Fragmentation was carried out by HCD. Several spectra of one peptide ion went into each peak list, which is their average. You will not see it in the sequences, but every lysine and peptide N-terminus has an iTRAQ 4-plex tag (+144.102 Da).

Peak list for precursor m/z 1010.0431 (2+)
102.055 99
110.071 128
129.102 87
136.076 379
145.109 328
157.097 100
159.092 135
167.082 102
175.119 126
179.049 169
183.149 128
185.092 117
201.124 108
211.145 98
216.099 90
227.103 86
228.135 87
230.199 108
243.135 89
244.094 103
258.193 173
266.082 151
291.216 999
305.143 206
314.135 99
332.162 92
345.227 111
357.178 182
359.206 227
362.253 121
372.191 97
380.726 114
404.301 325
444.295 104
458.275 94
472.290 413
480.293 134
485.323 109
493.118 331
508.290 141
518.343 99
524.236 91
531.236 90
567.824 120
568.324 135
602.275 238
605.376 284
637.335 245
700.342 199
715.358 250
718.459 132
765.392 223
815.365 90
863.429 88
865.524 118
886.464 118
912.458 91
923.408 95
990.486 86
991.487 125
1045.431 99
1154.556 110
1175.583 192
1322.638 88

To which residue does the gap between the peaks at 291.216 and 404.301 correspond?
They sit 113.085 apart, and that matches leucine or isoleucine (L/I) (residue mass 113.084).

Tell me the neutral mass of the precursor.
The value is 2018.072 Da, the product of (m/z − 1.00728) and 2.

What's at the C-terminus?
Lysine, written K.

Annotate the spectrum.
- 102.055: imm(E)
- 136.076: imm(Y)
- 145.109: tag ion
- 230.199: a1
- 258.193: b1
- 291.216: y1
- 345.227: b2
- 404.301: y2
- 480.293: a3
- 508.290: b3
- 518.343: y3
- 605.376: y4
- 637.335: b4
- 718.459: y5
- 765.392: b5
- 865.524: y6
- 912.458: b6
- 1154.556: b8

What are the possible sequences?
LSYEQFNQFLSNIK [99%]

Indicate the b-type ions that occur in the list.
b1, b2, b3, b4, b5, b6 and b8.

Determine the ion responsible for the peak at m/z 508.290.
m/z 508.290: b3, the first 3 residues (LSY), charge 1+.

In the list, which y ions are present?
y1, y2, y3, y4, y5 and y6.